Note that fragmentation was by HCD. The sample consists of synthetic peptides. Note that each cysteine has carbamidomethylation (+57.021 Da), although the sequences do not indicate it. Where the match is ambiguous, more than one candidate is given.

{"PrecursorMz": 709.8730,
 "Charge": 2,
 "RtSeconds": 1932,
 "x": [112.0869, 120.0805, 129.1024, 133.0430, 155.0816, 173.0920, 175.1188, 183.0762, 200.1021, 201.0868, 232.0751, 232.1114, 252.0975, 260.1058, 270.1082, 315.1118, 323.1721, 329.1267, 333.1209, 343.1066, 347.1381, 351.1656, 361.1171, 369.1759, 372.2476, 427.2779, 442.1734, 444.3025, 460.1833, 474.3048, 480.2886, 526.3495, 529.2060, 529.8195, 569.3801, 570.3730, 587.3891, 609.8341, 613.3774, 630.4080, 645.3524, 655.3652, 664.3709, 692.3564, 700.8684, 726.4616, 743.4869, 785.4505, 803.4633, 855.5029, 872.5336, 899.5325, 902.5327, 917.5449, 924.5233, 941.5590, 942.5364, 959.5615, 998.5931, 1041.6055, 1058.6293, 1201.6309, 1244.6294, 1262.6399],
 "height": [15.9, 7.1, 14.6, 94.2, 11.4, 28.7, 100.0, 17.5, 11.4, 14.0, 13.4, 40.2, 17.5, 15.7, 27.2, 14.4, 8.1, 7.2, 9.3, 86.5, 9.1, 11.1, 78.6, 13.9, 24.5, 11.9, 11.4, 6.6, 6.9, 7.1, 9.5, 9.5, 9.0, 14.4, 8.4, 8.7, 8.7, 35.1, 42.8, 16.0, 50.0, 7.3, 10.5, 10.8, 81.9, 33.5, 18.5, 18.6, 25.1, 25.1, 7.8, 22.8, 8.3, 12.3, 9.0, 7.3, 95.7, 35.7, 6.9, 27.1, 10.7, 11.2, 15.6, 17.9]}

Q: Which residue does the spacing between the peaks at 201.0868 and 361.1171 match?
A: Here the gap is 160.0303, a match for cysteine (C) with carbamidomethylation with its residue mass of 160.0306.

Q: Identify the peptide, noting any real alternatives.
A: EACVSELSVLRR, probability 99%

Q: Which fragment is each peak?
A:
112.0869  Imm-R-17
133.0430  Imm-C(cam)
173.0920  a2
175.1188  y1
183.0762  b2-18
201.0868  b2
232.0751  int AC
232.1114  int CV-28
260.1058  int CV
329.1267  int CVS-18
333.1209  a3
343.1066  b3-18
347.1381  int CVS
361.1171  b3
372.2476  y6^2
427.2779  y3-17
442.1734  b4-18
444.3025  y3
460.1833  b4
480.2886  y8^2
526.3495  y4-17
529.2060  b5-18
529.8195  y9^2
609.8341  y10^2
613.3774  y5-17
630.4080  y5
645.3524  y11^2
700.8684  p-18^2
726.4616  y6-17
743.4869  y6
855.5029  y7-17
872.5336  y7
941.5590  y8-18
942.5364  y8-17
959.5615  y8
1041.6055  y9-17
1058.6293  y9
1201.6309  y10-17
1244.6294  b11